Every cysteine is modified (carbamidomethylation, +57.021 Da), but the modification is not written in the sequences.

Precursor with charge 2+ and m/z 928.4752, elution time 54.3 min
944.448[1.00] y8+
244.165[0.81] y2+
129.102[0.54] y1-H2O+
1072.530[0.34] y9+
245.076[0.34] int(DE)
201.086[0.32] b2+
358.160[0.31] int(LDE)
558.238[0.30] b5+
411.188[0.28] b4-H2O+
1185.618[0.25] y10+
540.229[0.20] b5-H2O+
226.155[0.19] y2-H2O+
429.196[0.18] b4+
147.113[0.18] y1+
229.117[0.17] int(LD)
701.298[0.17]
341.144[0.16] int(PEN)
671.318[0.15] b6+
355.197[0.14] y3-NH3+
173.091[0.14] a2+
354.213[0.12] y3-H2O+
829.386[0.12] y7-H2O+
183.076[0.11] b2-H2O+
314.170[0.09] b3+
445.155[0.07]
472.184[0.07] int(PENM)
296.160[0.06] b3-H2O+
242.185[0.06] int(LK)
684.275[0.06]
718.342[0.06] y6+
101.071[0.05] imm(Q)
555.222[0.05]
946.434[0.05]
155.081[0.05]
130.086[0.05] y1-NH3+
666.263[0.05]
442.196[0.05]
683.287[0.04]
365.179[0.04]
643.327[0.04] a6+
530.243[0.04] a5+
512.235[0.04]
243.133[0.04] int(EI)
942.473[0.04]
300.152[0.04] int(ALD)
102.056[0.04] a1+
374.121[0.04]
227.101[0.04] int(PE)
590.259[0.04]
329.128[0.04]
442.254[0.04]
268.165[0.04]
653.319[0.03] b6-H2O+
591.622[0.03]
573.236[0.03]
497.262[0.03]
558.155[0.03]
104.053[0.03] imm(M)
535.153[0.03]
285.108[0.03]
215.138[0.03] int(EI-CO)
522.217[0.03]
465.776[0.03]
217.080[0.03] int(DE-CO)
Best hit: EALDEILKPENMTQPK
Reliability: secure
Monoisotopic mass: 1854.9397 Da
Mass error: -2.1 ppm
Explained intensity: 86%
Cleavages seen: 10 of 15
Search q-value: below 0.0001
Order not shown by the fragments: E1-A2, P9-E10, N11-Q14

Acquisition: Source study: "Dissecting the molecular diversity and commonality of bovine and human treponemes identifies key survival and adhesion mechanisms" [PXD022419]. Sample conditions: material: cell pellet. The proteins were cleaved with trypsin. Note that the instrument was Q Exactive.